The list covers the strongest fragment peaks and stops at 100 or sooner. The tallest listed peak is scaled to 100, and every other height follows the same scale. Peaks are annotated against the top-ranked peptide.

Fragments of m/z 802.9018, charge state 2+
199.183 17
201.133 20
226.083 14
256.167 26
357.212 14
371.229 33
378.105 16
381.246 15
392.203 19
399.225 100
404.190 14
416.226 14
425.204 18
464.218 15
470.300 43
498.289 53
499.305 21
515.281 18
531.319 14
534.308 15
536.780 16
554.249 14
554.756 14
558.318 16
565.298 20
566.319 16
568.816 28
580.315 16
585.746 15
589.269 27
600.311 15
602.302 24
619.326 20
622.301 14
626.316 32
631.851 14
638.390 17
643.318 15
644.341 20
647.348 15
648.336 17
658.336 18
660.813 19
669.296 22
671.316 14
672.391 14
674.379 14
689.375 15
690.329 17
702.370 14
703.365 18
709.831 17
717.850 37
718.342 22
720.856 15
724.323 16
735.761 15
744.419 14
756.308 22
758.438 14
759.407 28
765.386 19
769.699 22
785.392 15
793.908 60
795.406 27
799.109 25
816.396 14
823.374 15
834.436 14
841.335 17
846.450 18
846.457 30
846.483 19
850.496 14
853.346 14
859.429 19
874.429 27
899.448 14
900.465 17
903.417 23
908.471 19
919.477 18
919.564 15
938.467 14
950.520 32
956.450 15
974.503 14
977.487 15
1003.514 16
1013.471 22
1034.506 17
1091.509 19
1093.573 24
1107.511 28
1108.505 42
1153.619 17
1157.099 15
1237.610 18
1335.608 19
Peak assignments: 626.316 = y_6, 903.417 = y_8, 1107.511 = y_10, 554.249 = y_10^2, 1335.608 = y_12, 717.850 = y_13^2, 399.225 = b_4, 498.289 = b_5, 702.370 = b_7, 371.229 = a_4, 793.908 = prec-18^2, 554.756 = y_10^2 13C
Sequence: LGVEVGFNYFSSASK
P(correct): 90%
Mods: none
Elemental formula: C74H109N17O23
Precursor mass error: +0.5 ppm
Matched intensity: 21%
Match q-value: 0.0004
Order not shown by the fragments: L1-G2, G6-F7, N8-Y9, F10-K15

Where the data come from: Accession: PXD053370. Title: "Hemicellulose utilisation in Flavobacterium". The specimen is from Flavobacterium sp. F52. Experimental condition: material: whole cells; medium: minimal A medium with glucose. Proteins were cut into peptides with trypsin. Instrument: Orbitrap Fusion.